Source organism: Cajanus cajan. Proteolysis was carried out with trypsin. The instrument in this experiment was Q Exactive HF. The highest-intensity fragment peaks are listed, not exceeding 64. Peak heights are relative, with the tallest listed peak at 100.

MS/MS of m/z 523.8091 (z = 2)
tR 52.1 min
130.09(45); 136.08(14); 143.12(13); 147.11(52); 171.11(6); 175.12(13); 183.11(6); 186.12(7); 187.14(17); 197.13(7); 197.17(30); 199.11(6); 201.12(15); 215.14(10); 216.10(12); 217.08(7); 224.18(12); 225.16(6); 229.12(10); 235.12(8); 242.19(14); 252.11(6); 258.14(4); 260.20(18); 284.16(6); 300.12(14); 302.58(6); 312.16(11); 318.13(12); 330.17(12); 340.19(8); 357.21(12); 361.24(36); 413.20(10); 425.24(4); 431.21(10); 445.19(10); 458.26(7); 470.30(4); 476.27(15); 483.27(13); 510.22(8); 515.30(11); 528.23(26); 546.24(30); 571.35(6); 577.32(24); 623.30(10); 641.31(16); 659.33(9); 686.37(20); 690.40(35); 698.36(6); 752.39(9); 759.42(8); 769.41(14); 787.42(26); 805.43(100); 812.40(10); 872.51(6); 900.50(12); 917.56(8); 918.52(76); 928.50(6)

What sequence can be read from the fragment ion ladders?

Converting the precursor at m/z 523.8091 (2+) to neutral mass gives 1045.604 Da.

With water plus a proton (19.018) as the starting point, the y ladder from the C-terminus reads:
y1 147.11: +128.09 = K
y2 260.20: +113.09 = L/I
y3 361.24: +101.04 = T
y4 476.27: +115.03 = D
y5 577.32: +101.05 = T
y6 690.40: +113.08 = L/I
y7 805.43: +115.03 = D
y8 918.52: +113.09 = L/I
The gap from the last y ion to the whole peptide (MH+) is 128.09, which corresponds to K

b ladder from the N-terminus, baseline proton = 1.007:
b2 242.19: +241.18 = possibly K + L/I (order not shown)
b3 357.21: +115.02 = D
b4 470.30: +113.09 = L/I
b5 571.35: +101.05 = T
b6 686.37: +115.02 = D
b7 787.42: +101.05 = T
b8 900.50: +113.08 = L/I
Step from the final b ion to the whole peptide (MH+ - H2O): 128.10 = K

We match the spectrum to KLDLTDTIK, calculated mass 1045.602 Da. Note that the steps do not separate L from I.

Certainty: confident, 99%
Labelled peaks: y7 = 805.43, y8 = 918.52, y1 = 147.11, y1-17 = 130.09, y3 = 361.24, y6 = 690.40, b7 = 787.42, y5 = 577.32, b6 = 686.37, y2 = 260.20, internal-LT-28 = 187.14, y4 = 476.27, internal-LD-28 = 201.12, b7-18 = 769.41, b2 = 242.19, internal-TDT-18 = 300.12, b8 = 900.50, b3 = 357.21, internal-TDT = 318.13, b2-18 = 224.18, internal-DLT = 330.17, internal-DLT-18 = 312.16, prec-17(2+) = 515.30, internal-LT = 215.14, internal-LD = 229.12, internal-DLTD = 445.19, internal-LTDT = 431.21, a7 = 759.42, b3-17 = 340.19, internal-LT-18 = 197.13, internal-TD = 217.08, y4-18 = 458.26, b2-17 = 225.16, b5 = 571.35, a8 = 872.51, b4 = 470.30